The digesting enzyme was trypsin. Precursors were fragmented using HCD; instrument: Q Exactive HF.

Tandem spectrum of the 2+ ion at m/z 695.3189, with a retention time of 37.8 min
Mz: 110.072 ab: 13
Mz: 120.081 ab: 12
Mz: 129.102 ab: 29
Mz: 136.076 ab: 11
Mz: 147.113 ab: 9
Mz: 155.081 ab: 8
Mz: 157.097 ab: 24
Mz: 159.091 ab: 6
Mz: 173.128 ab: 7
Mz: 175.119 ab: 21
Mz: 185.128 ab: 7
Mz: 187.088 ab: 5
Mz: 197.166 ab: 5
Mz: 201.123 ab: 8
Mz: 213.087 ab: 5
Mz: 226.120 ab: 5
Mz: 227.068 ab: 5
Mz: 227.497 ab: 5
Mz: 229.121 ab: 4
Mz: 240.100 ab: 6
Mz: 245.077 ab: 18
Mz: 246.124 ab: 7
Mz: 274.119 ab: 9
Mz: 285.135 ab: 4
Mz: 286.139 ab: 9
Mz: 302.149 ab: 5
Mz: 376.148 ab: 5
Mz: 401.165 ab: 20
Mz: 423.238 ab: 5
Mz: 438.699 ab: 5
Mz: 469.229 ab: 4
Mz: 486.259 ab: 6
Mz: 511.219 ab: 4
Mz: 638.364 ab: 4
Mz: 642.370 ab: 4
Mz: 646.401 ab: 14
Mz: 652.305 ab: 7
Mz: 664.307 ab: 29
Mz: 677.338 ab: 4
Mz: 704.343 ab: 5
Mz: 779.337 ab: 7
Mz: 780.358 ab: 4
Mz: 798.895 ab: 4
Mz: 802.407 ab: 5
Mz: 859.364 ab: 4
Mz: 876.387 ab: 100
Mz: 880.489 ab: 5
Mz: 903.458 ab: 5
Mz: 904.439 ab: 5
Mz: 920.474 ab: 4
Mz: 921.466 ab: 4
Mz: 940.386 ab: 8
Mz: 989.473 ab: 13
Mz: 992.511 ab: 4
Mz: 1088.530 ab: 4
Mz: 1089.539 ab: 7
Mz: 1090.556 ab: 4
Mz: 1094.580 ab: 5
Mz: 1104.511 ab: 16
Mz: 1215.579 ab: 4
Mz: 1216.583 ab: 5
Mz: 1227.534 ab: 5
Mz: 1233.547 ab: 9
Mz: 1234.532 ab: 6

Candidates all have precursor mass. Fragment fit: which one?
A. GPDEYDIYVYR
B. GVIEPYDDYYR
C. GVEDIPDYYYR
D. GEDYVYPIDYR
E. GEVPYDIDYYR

Option C. Matched b and y ion counts: 2 for A, 3 for B, 11 for C, 2 for D and 3 for E.

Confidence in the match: high
Fragment assignments:
129.102  a2
136.076  imm Y
157.097  b2
175.119  y1
213.087  int. PD
227.068  int. ED-H2O
245.077  int. ED
286.139  b3
376.148  int. PDY
401.165  b4
438.699  y6^2
664.307  y4
779.337  y5
859.364  y6-NH3
876.387  y6
989.473  y7
1104.511  y8
1233.547  y9